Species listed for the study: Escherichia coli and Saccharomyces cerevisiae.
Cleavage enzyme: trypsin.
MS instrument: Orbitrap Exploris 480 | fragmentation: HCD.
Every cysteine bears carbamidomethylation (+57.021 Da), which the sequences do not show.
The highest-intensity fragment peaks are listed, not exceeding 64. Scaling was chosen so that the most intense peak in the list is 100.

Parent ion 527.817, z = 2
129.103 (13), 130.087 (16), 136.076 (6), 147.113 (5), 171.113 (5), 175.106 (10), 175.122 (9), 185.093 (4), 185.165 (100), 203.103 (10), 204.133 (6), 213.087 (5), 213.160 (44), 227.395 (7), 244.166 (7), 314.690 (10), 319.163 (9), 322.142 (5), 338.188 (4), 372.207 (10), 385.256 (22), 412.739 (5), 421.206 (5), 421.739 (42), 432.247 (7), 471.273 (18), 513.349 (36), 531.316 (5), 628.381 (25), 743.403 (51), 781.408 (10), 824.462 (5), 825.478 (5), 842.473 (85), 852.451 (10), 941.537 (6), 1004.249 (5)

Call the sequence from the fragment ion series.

The 2+ precursor at m/z 527.817 corresponds to a neutral mass of 1053.619 Da.

y ladder, starting at 19.018 for water plus a proton, read from the C-terminus:
y1 175.122: +156.104 = R
y3 385.256: +210.134 = a gap (could be L/I + P, in either order)
y4 513.349: +128.093 = K
y5 628.381: +115.032 = D
y6 743.403: +115.022 = D
y7 842.473: +99.070 = V
y8 941.537: +99.064 = V
From the last y ion to the intact peptide (MH+): 113.09 = L/I

What the steps support is LVVDDK[gap 210.134]R; they leave the rest open. Leu and Ile weigh the same, so both are written L.

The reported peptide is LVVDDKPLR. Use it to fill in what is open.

210.134: PL, 210.137 by calculation
The peptide's calculated mass is 1053.618 Da.

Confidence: 99%
Fragment matches: 175.122 = y1, 185.165 = a2, 213.160 = b2, 314.690 = y5++, 372.207 = y6++, 385.256 = y3, 412.739 = y7-H2O++, 421.739 = y7++, 432.247 = b8-NH3++, 471.273 = y8++, 513.349 = y4, 628.381 = y5, 743.403 = y6, 824.462 = y7-H2O, 842.473 = y7, 941.537 = y8